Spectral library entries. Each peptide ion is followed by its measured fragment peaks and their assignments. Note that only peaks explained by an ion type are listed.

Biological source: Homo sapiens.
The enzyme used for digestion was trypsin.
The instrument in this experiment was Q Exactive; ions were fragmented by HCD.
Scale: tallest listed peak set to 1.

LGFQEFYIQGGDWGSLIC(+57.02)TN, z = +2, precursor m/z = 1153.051
159.09 0.132 "imm. W"
216.10 0.145 "y2-H2O"
217.08 0.136 "y2-NH3"
234.11 0.502 "y2"
333.16 0.082 "int GFQ"
376.13 0.261 "y3-H2O"
377.12 0.082 "y3-NH3"
394.14 1.000 "y3"
405.18 0.176 "int FQE"
446.25 0.151 "b4"
489.22 0.083 "y4-H2O"
507.23 0.166 "y4"
558.27 0.125 "b5-NH3"
575.29 0.218 "b5"
620.31 0.082 "y5"
704.35 0.085 "b6-H2O"
705.33 0.079 "b6-NH3"
722.36 0.238 "b6"
764.36 0.095 "y7"
867.40 0.105 "b7-H2O"
885.42 0.461 "b7"
950.46 0.129 "y8"
980.48 0.100 "b8-H2O"
998.51 0.362 "b8"
1126.56 0.253 "b9"
1179.52 0.089 "y11"
1183.57 0.076 "b10"
1289.57 0.070 "y12-H2O"
1307.56 0.082 "y12"
1355.64 0.185 "b12"
ID confidence: 0.99

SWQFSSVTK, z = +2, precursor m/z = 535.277
84.05 0.238 "imm. Q-NH3"
84.08 0.279 "imm. K-NH3"
101.07 0.357 "imm. Q"
120.08 0.247 "imm. F"
129.10 0.633 "y1-H2O"
130.09 0.100 "y1-NH3"
147.11 0.188 "y1"
159.09 0.056 "imm. W"
230.15 0.035 "y2-H2O"
246.13 1.000 "a2"
248.16 0.213 "y2"
274.12 0.524 "b2"
347.23 0.048 "y3"
389.71 0.084 "y7-H2O^2"
402.19 0.070 "b3"
434.27 0.068 "y4"
521.30 0.175 "y5"
668.37 0.354 "y6"
778.41 0.133 "y7-H2O"
779.41 0.310 "y7-NH3"
796.43 0.430 "y7"
ID confidence: 0.99

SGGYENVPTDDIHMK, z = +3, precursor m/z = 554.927
117.07 0.183 "a2"
129.10 0.503 "y1-H2O"
130.09 0.177 "y1-NH3"
136.08 0.689 "imm. Y"
145.06 0.270 "b2"
147.12 0.348 "y1"
202.08 0.148 "b3"
278.16 0.104 "y2"
407.16 0.144 "int YEN"
415.22 0.312 "y3"
429.17 0.103 "int PTDD"
478.74 0.379 "y8^2"
494.20 0.116 "b5"
590.23 0.104 "b6-H2O"
591.20 0.167 "b6-NH3"
608.24 0.129 "b6"
643.33 0.123 "y5"
758.35 0.186 "y6"
859.41 0.370 "y7"
938.44 0.152 "y8-H2O"
956.46 1.000 "y8"
ID confidence: 0.99

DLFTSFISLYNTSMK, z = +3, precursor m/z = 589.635
129.10 0.061 "y1-H2O"
136.08 0.266 "imm. Y"
201.13 1.000 "a2"
207.11 0.046 "int SF-CO"
229.12 0.261 "b2"
231.11 0.098 "int FT-H2O"
235.11 0.060 "int SF"
249.13 0.074 "int FT"
278.16 0.074 "y2"
348.19 0.045 "a3"
365.19 0.107 "y3"
376.19 0.095 "b3"
466.24 0.131 "y4"
477.24 0.073 "b4"
546.26 0.093 "b5-H2O"
580.28 0.266 "y5"
711.35 0.054 "b6"
743.35 0.609 "y6"
839.42 0.053 "y7-NH3"
856.42 0.141 "y7"
926.45 0.053 "y8-NH3"
943.47 0.542 "y8"
1056.55 0.140 "y9"
ID confidence: 0.99

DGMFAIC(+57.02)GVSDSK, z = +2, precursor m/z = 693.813
104.05 1.000 "imm. M"
120.08 0.427 "imm. F"
129.10 0.152 "y1-H2O"
147.11 0.146 "y1"
234.15 0.239 "y2"
276.11 0.091 "a3"
302.14 0.518 "int VSD"
304.10 0.437 "b3"
331.17 0.099 "y3-H2O"
349.18 0.085 "y3"
436.20 0.319 "y4"
451.17 0.082 "b4"
592.30 0.276 "y6"
752.33 0.591 "y7"
865.42 0.465 "y8"
936.46 0.466 "y9"
1083.52 0.225 "y10"
ID confidence: 0.99

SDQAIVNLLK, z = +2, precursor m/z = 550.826
84.05 0.095 "imm. Q-NH3"
84.08 0.122 "imm. K-NH3"
86.10 1.000 "imm. L/I"
87.06 0.079 "imm. N"
88.04 0.031 "imm. D"
101.07 0.246 "imm. Q"
129.10 0.187 "y1-H2O"
130.09 0.079 "y1-NH3"
147.11 0.178 "y1"
175.07 0.097 "a2"
203.07 0.131 "b2"
260.20 0.059 "y2"
327.21 0.078 "int IVN"
331.13 0.083 "b3"
402.16 0.070 "b4"
440.29 0.033 "int IVNL"
441.29 0.039 "y8-NH3^2"
449.79 0.023 "y8^2"
515.24 0.029 "b5"
586.40 0.151 "y5"
699.49 0.148 "y6"
770.52 0.134 "y7"
ID confidence: 0.99